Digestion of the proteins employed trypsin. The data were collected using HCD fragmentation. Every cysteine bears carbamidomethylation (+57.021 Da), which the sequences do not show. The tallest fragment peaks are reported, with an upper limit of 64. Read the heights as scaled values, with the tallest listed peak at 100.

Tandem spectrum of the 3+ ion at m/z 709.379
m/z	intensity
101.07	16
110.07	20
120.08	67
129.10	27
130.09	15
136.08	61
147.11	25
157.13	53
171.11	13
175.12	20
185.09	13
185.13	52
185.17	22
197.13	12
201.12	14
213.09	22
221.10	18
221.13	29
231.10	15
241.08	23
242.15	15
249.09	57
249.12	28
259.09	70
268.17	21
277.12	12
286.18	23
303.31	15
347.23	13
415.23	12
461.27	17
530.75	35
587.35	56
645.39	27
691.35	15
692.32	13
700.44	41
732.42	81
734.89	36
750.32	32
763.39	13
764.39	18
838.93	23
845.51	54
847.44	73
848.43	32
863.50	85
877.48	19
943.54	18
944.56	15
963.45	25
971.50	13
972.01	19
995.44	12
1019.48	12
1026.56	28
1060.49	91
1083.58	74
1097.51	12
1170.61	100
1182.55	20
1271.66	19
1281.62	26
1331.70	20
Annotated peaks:
101.07: imm Q
110.07: imm H
120.08: imm F
129.10: y1-H2O
130.09: y1-NH3
147.11: y1
157.13: a2
185.13: b2
268.17: b3-H2O
286.18: b3
347.23: y3
415.23: b4-H2O
461.27: y4
645.39: y6
732.42: y7
734.89: y14++
838.93: y16-NH3++
845.51: y8
847.44: y16++
944.56: y9
971.50: y18++
972.01: y18++ isotope
1182.55: b11
1281.62: b12
1331.70: y13
Interpretation: LATFPQHGSQDVLSALNSLK, 0.99
Modified residues: none
Formula: C94H152N26O30
Calculated monoisotopic mass: 2125.1168 Da
Cleavages seen: 12 of 19
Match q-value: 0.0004
Observed mass: 2125.115 Da
Termini: one end was not made by the enzyme
Residues the ladder does not order: L1-A2, P5-Q6, G8-D11, A15-L16, S18-L19